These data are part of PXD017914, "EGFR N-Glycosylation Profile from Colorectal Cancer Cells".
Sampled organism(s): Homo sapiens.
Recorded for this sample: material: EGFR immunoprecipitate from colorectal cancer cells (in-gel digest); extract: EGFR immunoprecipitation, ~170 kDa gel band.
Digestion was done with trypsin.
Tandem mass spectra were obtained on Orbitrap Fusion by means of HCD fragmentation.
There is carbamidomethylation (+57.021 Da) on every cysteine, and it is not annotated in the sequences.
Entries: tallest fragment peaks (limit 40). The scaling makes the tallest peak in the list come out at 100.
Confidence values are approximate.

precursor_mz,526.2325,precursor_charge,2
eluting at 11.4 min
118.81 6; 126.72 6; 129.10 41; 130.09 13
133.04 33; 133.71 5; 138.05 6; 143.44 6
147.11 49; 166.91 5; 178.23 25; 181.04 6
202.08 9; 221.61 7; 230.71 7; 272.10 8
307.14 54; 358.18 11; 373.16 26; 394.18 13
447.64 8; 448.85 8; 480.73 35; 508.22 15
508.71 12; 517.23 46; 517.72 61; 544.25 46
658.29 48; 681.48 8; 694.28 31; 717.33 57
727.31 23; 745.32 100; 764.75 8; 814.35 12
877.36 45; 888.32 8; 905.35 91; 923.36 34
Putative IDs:
#1 SNRGENSCK, 99%
Mods: only the fixed ones
Theoretical neutral mass: 1050.4513 Da
Bond coverage: 6 of 8
Source protein: Epidermal growth factor receptor (EGFR, P00533)
Protein positions: 492-500
Species: Homo sapiens
Termini: one end was not made by the enzyme
Residues whose order the peaks leave open: S1-N2, G4-E5
Assignments:
129.10  y1-H2O
130.09  y1-NH3
133.04  Imm-C(cam)
147.11  y1
202.08  b2
307.14  y2
358.18  b3
373.16  b7++
394.18  y3
508.22  y4
517.23  parent-H2O++
517.72  parent-NH3++
544.25  b5
658.29  b6
694.28  y6
717.33  a7
727.31  b7-H2O
745.32  b7
877.36  a8
888.32  b8-NH3
905.35  b8